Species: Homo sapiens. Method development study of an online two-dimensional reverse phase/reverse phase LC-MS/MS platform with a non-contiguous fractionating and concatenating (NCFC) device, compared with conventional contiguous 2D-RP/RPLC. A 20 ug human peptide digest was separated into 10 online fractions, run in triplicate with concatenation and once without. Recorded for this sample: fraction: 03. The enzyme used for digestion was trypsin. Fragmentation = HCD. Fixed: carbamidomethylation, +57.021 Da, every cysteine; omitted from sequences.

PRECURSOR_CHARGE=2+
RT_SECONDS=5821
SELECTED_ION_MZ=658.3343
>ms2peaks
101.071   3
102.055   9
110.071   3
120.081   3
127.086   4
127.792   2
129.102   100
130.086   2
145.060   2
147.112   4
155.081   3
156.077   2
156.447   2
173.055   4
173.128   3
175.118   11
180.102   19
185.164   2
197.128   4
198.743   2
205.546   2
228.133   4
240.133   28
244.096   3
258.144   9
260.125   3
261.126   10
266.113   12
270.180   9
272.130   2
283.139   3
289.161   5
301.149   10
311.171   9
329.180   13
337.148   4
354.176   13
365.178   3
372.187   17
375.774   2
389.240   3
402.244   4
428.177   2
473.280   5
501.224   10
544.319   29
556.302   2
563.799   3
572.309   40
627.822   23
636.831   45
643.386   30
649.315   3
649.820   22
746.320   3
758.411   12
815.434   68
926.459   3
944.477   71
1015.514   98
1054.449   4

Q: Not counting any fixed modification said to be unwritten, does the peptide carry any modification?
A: Yes. Present: carbamylation on the N-terminus.

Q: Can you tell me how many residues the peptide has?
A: 12 residues.

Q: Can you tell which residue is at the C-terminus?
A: Arginine (R).

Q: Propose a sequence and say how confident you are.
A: [Carbamyl]-EKAEGDVAALNR
Probability correct: 99%

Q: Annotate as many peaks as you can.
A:
* 102.055 = E immonium
* 145.060 = a1
* 173.055 = b1
* 175.118 = y1
* 228.133 = internal LN
* 283.139 = b2-H2O
* 289.161 = y2
* 301.149 = b2
* 311.171 = internal KAE-H2O
* 329.180 = internal KAE
* 354.176 = b3-H2O
* 372.187 = b3
* 402.244 = y3
* 473.280 = y4
* 501.224 = b4
* 544.319 = y5
* 563.799 = y11-NH3^2
* 572.309 = y11^2
* 643.386 = y6
* 649.820 = p-NH3^2
* 758.411 = y7
* 815.434 = y8
* 926.459 = y9-H2O
* 944.477 = y9
* 1015.514 = y10

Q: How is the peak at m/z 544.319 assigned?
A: The peak at m/z 544.319 belongs to y5, i.e. the last 5 residues (AALNR), charge 1+.

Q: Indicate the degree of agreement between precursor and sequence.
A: Compared with the calculated m/z (658.3337), the error amounts to +1.0 ppm.

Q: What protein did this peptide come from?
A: Tropomyosin alpha-4 chain (TPM4, P67936), residues 43 to 54.